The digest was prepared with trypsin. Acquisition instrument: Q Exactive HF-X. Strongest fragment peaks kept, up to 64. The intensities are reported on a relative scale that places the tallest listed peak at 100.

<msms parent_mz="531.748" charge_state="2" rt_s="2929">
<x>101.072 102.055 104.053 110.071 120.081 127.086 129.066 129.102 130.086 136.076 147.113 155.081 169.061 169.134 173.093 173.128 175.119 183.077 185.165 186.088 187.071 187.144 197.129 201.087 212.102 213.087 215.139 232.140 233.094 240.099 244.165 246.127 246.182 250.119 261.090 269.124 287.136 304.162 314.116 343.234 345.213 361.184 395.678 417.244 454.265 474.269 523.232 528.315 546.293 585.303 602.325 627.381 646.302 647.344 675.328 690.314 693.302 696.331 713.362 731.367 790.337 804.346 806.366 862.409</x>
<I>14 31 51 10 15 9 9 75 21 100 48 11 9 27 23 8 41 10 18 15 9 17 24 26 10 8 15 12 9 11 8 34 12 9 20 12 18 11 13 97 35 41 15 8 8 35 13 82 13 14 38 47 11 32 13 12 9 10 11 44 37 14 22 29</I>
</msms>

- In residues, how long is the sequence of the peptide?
  Its length is 9 residues.

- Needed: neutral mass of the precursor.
  M = (m/z − 1.00728) × 2 = 1061.481 Da.

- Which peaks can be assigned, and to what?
  104.053 is imm. M, 731.367 is y6+, 361.184 is y3+, 175.119 is y1+, 602.325 is y5+, 474.269 is y4+, 102.055 is a1+, 862.409 is y7+, 201.087 is b2+, 173.093 is a2+, 287.136 is y2-NH3+, 101.072 is imm. Q, 585.303 is y5-NH3+, 523.232 is p-NH3++, 314.116 is b3-H2O+, 713.362 is y6-H2O+, 304.162 is y2+, 183.077 is b2-H2O+

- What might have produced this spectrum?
  #1 EAMEQLGER (99%)
Likely also present: MKETAENYVGQPVK, 3+, precursor 531.94. Ions: 147.113 is y1+, 246.182 is y2+, 343.234 is y3+, 528.315 is y5+, 627.381 is y6+, 690.314 is b6+